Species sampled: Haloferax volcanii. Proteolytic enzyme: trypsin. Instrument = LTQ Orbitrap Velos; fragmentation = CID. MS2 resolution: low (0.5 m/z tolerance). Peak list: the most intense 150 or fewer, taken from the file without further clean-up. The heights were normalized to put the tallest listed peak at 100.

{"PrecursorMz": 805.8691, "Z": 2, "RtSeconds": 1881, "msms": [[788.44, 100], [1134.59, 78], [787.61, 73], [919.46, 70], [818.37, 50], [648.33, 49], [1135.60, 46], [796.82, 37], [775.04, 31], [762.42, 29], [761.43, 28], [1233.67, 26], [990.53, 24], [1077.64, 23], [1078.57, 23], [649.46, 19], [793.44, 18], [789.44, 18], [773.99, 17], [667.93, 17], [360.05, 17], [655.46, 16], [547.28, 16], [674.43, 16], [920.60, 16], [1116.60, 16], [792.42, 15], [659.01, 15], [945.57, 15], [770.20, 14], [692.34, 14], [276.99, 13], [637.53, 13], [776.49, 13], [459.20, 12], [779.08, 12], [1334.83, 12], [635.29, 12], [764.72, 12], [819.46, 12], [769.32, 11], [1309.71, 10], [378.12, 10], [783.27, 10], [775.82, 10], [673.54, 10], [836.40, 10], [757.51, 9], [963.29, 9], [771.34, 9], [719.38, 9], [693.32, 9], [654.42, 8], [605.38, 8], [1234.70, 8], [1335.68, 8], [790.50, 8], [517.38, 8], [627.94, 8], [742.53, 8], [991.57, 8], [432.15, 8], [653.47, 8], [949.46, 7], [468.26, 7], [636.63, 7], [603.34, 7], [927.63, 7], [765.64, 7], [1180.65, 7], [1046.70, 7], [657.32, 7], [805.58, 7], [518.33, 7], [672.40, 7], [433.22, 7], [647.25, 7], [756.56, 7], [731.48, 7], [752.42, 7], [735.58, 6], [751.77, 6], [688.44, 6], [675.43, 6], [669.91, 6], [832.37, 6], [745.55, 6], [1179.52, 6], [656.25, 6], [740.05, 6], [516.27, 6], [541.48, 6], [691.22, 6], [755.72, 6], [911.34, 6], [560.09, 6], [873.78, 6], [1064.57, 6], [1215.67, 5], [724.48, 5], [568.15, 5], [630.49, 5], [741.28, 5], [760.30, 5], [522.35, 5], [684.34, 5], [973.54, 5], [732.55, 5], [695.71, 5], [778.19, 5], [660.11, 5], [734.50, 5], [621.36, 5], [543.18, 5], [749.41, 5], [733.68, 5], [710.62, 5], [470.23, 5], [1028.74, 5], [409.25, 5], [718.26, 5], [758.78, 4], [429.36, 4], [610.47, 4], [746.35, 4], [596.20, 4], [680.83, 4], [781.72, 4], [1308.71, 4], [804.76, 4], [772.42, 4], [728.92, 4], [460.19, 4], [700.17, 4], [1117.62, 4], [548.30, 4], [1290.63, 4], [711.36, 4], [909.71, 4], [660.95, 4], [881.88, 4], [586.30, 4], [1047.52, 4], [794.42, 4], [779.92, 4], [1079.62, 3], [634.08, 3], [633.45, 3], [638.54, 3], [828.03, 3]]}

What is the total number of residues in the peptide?
15 residues long.

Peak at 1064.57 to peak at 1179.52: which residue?
Gap: 114.95 | Match: aspartate (D) | Residue mass: 115.03

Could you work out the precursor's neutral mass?
Mass (neutral) 1609.724 Da, computed as (m/z − 1.00728) × 2.

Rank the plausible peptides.
M[+15.9949]ETVGSATGLTDEQR (0.99)

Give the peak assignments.
276.99 b2, 378.12 b3, 459.20 b4-H2O, 460.19 b4-H2O isotope, 516.27 b5-H2O, 547.28 y4, 548.30 y4 isotope, 603.34 b6-H2O, 621.36 b6, 648.33 y5, 649.46 y5 isotope, 667.93 y13^2+, 692.34 b7, 761.43 y6, 793.44 b8, 794.42 b8 isotope, 796.82 prec-H2O^2+, 818.37 y7, 819.46 y7 isotope, 832.37 b9-H2O, 919.46 y8, 920.60 y8 isotope, 945.57 b10-H2O, 973.54 y9-NH3, 990.53 y9, 991.57 y9 isotope, 1064.57 b11, 1077.64 y10, 1116.60 y11-H2O, 1134.59 y11, 1135.60 y11 isotope, 1179.52 b12, 1215.67 y12-H2O, 1233.67 y12, 1234.70 y12 isotope, 1290.63 b13-H2O, 1334.83 y13, 1335.68 y13 isotope

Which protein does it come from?
Acyl-CoA dehydrogenase family protein (JK351_04740, A0A8T5C956), residues 1 to 15; number of other genes with the same peptide: 1.

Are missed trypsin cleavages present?
No, none.

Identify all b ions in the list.
b2, b3, b6, b7, b8, b11 and b12.

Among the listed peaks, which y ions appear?
y4, y5, y6, y7, y8, y9, y10, y11, y12 and y13.